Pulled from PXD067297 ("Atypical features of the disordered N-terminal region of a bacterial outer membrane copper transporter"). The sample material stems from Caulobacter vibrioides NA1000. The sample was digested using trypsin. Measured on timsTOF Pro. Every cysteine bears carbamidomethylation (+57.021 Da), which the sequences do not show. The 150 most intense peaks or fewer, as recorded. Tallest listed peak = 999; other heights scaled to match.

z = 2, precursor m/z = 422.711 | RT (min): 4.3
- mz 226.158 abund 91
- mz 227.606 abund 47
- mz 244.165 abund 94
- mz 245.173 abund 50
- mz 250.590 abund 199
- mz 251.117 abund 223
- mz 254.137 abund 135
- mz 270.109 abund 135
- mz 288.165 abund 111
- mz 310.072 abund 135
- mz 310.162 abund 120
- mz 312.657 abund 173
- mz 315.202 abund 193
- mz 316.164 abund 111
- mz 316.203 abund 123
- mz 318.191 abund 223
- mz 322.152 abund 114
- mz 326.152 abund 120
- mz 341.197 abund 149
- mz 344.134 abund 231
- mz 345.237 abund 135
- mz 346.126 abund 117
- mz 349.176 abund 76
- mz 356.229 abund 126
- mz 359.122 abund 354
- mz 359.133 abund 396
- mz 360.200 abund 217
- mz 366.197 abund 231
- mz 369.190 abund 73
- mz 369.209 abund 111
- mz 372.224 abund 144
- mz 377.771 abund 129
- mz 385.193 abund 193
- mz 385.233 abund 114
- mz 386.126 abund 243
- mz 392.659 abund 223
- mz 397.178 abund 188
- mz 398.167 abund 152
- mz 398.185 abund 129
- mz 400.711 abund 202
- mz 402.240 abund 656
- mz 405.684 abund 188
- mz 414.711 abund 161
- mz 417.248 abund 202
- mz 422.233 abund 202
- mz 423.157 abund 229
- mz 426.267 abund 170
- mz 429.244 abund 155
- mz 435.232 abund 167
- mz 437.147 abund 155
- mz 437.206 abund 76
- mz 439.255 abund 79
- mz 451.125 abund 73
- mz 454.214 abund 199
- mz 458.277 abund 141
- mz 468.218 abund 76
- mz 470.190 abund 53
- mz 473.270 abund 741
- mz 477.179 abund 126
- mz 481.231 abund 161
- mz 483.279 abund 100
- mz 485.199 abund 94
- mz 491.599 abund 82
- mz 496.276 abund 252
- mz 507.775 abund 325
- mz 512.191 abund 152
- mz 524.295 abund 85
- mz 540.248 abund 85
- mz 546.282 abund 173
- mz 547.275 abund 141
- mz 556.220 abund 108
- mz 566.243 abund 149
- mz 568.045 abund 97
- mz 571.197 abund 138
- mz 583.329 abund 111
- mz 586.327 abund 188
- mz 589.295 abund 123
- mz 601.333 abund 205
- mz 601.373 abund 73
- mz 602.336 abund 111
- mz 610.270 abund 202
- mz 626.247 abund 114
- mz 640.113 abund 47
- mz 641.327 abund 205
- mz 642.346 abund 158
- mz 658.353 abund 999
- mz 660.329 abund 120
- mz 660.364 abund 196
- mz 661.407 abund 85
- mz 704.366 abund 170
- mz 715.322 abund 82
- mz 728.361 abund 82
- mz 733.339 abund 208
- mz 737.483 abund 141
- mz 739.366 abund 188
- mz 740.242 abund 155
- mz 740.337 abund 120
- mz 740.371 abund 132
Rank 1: DAGQASAPK
Estimated confidence: 99%
Competing matches: -
Modifications: none; Matched intensity: 20%; From protein: Peptidase, M16 family (CCNA_02721, A0A0H3CCX1); Taxon: Caulobacter vibrioides; Observed mass: 843.407 Da
Fragment ions:
244.17 → y2+
315.20 → y3+
402.24 → y4+
473.27 → y5+
583.33 → y6-H2O+
601.33 → y6+
602.34 → y6+ M+1
641.33 → y7-NH3+
658.35 → y7+